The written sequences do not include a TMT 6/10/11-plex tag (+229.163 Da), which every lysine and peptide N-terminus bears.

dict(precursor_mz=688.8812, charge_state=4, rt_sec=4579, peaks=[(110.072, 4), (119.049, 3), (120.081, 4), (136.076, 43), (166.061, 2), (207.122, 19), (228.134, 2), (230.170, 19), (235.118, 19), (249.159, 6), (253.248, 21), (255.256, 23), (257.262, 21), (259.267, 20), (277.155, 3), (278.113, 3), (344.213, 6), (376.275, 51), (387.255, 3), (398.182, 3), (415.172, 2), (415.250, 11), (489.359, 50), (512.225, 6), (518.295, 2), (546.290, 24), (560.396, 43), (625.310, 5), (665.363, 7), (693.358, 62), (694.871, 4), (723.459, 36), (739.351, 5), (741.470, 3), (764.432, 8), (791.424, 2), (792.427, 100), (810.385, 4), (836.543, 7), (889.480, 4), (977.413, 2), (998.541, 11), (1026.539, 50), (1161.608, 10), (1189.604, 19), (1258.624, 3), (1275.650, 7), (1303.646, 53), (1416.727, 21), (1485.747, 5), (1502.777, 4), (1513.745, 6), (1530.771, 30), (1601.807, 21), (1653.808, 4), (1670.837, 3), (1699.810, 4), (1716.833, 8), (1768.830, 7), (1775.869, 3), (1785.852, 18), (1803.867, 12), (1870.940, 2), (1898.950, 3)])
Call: NAMFVPHYNLNAN[Deamidated]SIIYALK (likely); else NAMFVPHYNLNANSIIYALK at M+1 (long shot)
Deamidation and a 13C precursor both add about 1 Da.
Neutral mass: 2751.496 Da
Peak labels for the first candidate: 792.427 (b5) | 693.358 (b4) | 1303.646 (b9) | 376.275 (y1) | 1026.539 (b7) | 489.359 (y2) | 136.076 (imm Y) | 560.396 (y3) | 723.459 (y4) | 1530.771 (b11) | 546.290 (b3) | 1416.727 (b10) | 1601.807 (b12) | 1189.604 (b8) | 230.170 (intact tag) | 207.122 (int. PH-CO) | 235.118 (int. PH) | 1785.852 (b14-H2O) | 1803.867 (b14) | 998.541 (a7) | 415.250 (b2) | 1161.608 (a8) | 1716.833 (b13) | 764.432 (a5) | 665.363 (a4) | 836.543 (y5) | 1275.650 (a9) | 512.225 (int. PHYN) | 249.159 (int. IY-CO) | 1513.745 (b11-NH3) | 344.213 (b1) | 625.310 (int. PHYNL) | 739.351 (int. PHYNLN) | 889.480 (b6) | 1502.777 (a11) | 1699.810 (b13-NH3) | 120.081 (imm F) | 110.072 (imm H) | 278.113 (int. YN) | 1775.869 (a14) | 1898.950 (b15-H2O) | 277.155 (int. IY) | 387.255 (a2) | 398.182 (int. PHY) | 228.134 (int. NL) | 518.295 (a3) | 415.172 (int. HYN)

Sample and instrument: The sample under study is from Lathyrus oleraceus subsp. oleraceus. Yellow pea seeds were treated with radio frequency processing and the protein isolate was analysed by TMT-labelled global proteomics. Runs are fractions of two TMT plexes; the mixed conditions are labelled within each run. Proteolysis was carried out with trypsin. Data were collected on Q Exactive.